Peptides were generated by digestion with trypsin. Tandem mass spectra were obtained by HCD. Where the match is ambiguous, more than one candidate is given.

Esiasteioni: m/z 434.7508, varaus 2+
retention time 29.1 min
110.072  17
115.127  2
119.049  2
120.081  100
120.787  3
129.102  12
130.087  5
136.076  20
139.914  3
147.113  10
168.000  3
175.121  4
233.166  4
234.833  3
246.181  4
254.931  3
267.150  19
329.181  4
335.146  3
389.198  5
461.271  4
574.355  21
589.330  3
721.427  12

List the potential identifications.
#1 FFLNTVK (98%)

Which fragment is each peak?
147.113 → y1
246.181 → y2
461.271 → y4
574.355 → y5
721.427 → y6
129.102 → y1-H2O
130.087 → y1-NH3
267.150 → a2
329.181 → int LNT
120.081 → imm F

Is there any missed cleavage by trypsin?
No missed sites.

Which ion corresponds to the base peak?
The m/z 120.081 peak is imm F, meaning the immonium ion of phenylalanine.